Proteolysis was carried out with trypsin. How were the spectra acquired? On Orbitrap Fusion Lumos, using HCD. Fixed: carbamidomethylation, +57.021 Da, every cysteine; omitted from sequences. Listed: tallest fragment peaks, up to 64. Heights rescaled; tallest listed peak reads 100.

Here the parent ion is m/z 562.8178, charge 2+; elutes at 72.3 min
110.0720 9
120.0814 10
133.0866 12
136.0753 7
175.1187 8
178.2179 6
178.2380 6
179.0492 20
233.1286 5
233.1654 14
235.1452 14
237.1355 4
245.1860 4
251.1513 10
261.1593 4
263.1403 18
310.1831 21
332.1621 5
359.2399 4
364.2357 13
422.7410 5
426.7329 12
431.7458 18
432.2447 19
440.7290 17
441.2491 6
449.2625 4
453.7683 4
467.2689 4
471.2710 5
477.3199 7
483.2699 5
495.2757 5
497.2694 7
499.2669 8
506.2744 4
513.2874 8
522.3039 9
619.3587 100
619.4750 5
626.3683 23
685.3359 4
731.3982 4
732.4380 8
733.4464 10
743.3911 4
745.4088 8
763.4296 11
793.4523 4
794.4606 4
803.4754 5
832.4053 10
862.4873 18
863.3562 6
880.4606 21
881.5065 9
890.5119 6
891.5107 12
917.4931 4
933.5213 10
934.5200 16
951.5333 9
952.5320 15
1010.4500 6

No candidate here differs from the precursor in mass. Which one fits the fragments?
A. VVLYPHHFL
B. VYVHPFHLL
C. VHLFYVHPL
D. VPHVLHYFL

B fits best. Matched fragment ions of the b and y series: 2 for A, 12 for B, 3 for C and 2 for D.

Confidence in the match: 0.99
Explained peaks: y2 at 245.1860, y5 at 626.3683, y6 at 763.4296, y7 at 862.4873, y7^2 at 431.7458, y8^2 at 513.2874, b2 at 263.1403, b4 at 499.2669, b6 at 743.3911, b7 at 880.4606, b7^2 at 440.7290, b8^2 at 497.2694, y3-H2O at 364.2357, a2 at 235.1452, a4 at 471.2710, internal-PFHL at 495.2757, Imm-H at 110.0720, Imm-F at 120.0814, Imm-Y at 136.0753, y7^2 M+1 at 432.2447